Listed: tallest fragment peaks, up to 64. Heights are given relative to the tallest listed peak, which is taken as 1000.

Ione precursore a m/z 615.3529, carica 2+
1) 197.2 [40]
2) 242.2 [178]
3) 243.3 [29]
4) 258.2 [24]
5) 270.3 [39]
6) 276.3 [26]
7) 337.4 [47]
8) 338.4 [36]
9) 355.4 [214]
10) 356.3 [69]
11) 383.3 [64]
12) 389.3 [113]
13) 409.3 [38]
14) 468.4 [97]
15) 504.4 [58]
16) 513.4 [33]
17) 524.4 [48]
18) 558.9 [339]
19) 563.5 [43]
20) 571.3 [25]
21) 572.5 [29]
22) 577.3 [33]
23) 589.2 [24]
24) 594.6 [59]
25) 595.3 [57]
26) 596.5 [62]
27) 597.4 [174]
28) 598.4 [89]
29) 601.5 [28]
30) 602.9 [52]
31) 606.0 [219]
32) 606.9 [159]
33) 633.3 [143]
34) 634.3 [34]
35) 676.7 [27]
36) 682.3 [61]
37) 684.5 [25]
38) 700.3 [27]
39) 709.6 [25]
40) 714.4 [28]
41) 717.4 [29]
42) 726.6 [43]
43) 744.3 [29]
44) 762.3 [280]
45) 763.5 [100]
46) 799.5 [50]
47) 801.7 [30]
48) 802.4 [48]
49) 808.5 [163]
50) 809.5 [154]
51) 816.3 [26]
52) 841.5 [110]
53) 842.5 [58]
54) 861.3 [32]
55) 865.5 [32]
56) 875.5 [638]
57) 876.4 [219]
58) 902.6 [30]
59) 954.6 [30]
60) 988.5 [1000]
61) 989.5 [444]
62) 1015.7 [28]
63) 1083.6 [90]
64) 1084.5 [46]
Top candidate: LKILEEDLEK, probability 0.99
Modifications: none | Formula: C55H96N12O19 | Theoretical neutral mass: 1228.6915 Da | Mass error: -0.2 ppm | Bond coverage: 9 of 9 | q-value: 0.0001 | Precursor neutral mass: 1228.691 Da | Order not shown by the fragments: none
Fragment ions:
1) 197.2 [40] unknown
2) 242.2 [178] b2
3) 243.3 [29] unknown
4) 258.2 [24] y2-H2O
5) 270.3 [39] unknown
6) 276.3 [26] y2
7) 337.4 [47] b3-H2O
8) 338.4 [36] unknown
9) 355.4 [214] b3
10) 356.3 [69] b3 M+1
11) 383.3 [64] unknown
12) 389.3 [113] y3
13) 409.3 [38] unknown
14) 468.4 [97] b4
15) 504.4 [58] y4
16) 513.4 [33] unknown
17) 524.4 [48] unknown
18) 558.9 [339] y9^2
19) 563.5 [43] unknown
20) 571.3 [25] unknown
21) 572.5 [29] unknown
22) 577.3 [33] unknown
23) 589.2 [24] unknown
24) 594.6 [59] unknown
25) 595.3 [57] unknown
26) 596.5 [62] unknown
27) 597.4 [174] b5
28) 598.4 [89] b5 M+1
29) 601.5 [28] unknown
30) 602.9 [52] unknown
31) 606.0 [219] unknown
32) 606.9 [159] unknown
33) 633.3 [143] y5
34) 634.3 [34] y5 M+1
35) 676.7 [27] unknown
36) 682.3 [61] unknown
37) 684.5 [25] unknown
38) 700.3 [27] unknown
39) 709.6 [25] unknown
40) 714.4 [28] unknown
41) 717.4 [29] unknown
42) 726.6 [43] unknown
43) 744.3 [29] y6-H2O
44) 762.3 [280] y6
45) 763.5 [100] y6 M+1
46) 799.5 [50] unknown
47) 801.7 [30] unknown
48) 802.4 [48] unknown
49) 808.5 [163] unknown
50) 809.5 [154] unknown
51) 816.3 [26] unknown
52) 841.5 [110] b7
53) 842.5 [58] b7 M+1
54) 861.3 [32] unknown
55) 865.5 [32] unknown
56) 875.5 [638] y7
57) 876.4 [219] y7 M+1
58) 902.6 [30] unknown
59) 954.6 [30] b8
60) 988.5 [1000] y8
61) 989.5 [444] y8 M+1
62) 1015.7 [28] unknown
63) 1083.6 [90] b9
64) 1084.5 [46] b9 M+1

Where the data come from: Organisms in this study: Bathymodiolus thermophilus and Bathymodiolus azoricus. Conditions of this sample: material: gill tissue. Enzyme: trypsin. MS2 resolution: low (0.5 m/z tolerance).